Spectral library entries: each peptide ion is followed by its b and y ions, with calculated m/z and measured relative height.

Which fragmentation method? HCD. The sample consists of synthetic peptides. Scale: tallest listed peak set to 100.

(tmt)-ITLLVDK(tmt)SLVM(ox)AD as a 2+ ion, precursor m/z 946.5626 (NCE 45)
(134.045, 1)[y1] (205.082, 2)[y2] (343.254, 100)[b1] (352.117, 2)[y3] (444.302, 91)[b2] (557.386, 65)[b3] (621.415, 5)[b7(2+)] (664.931, 7)[b8(2+)]
(670.470, 38)[b4] (721.473, 2)[b9(2+)] (769.539, 11)[b5] (884.565, 18)[b6]

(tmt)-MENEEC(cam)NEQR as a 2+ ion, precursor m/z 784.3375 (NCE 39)
(175.119, 75)[y1] (303.178, 100)[y2] (361.211, 42)[b1] (490.253, 42)[b2] (546.263, 12)[y4] (604.296, 23)[b3] (706.294, 38)[y5] (733.339, 54)[b4]
(835.336, 27)[y6] (862.381, 60)[b5] (964.379, 21)[y7] (1022.412, 20)[b6] (1078.422, 34)[y8] (1136.455, 15)[b7] (1265.498, 18)[b8]

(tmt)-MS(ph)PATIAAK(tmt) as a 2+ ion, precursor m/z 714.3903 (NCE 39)
(361.211, 29)[b1] (376.276, 100)[y1] (447.313, 30)[y2] (518.350, 37)[y3] (528.209, 5)[b2] (631.434, 14)[y4] (732.482, 13)[y5] (803.519, 5)[y6]
(900.572, 35)[y7]

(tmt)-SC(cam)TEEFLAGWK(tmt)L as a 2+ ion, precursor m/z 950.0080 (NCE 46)
(317.202, 62)[b1] (477.233, 43)[b2] (489.360, 33)[y2] (578.281, 34)[b3] (675.439, 7)[y3] (707.323, 65)[b4] (732.461, 13)[y4] (803.498, 10)[y5]
(836.366, 100)[b5] (916.582, 3)[y6] (983.434, 37)[b6] (1096.518, 10)[b7] (1167.555, 5)[b8] (1224.577, 4)[b9]

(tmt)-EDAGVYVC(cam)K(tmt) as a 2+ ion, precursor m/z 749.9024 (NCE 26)
(359.213, 29)[b1] (376.276, 19)[y1] (474.240, 100)[b2] (536.306, 41)[y2] (545.277, 25)[b3] (602.298, 15)[b4] (635.375, 24)[y3] (701.367, 47)[b5]
(798.438, 49)[y4] (864.430, 27)[b6] (897.507, 11)[y5] (954.528, 26)[y6] (963.498, 30)[b7] (1025.565, 83)[y7] (1123.529, 9)[b8] (1140.592, 26)[y8]

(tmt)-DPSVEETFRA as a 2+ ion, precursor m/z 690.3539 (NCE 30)
(246.156, 2)[y2] (345.197, 100)[b1] (393.224, 3)[y3] (442.250, 1)[b2] (494.272, 13)[y4] (518.259, 2)[y9(2+)] (529.282, 3)[b3] (623.315, 8)[y5]
(628.350, 7)[b4] (645.830, 15)[b9(2+)] (752.357, 2)[y6] (757.393, 9)[b5] (886.436, 7)[b6] (987.483, 3)[b7] (1035.510, 34)[y9] (1134.552, 1)[b8]

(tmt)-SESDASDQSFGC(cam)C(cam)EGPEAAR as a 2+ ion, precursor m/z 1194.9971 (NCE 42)
(175.119, 50)[y1] (246.156, 7)[y2] (317.202, 62)[b1] (446.245, 38)[b2] (533.277, 15)[b3] (543.289, 11)[y5] (600.310, 65)[y6] (648.304, 100)[b4]
(719.341, 21)[b5] (729.353, 5)[y7] (806.373, 12)[b6] (889.383, 8)[y8] (921.400, 44)[b7] (1049.458, 13)[b8] (1106.435, 10)[y10] (1136.490, 7)[b9]
(1253.504, 3)[y11] (1340.536, 6)[y12] (1468.594, 10)[y13]

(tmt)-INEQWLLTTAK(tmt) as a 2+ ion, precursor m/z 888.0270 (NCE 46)
(343.254, 86)[b1] (376.276, 76)[y1] (447.313, 38)[y2] (457.297, 63)[b2] (548.361, 27)[y3] (586.340, 74)[b3] (649.408, 19)[y4] (714.398, 100)[b4]
(762.492, 15)[y5] (875.576, 7)[y6] (900.478, 25)[b5] (1013.562, 11)[b6]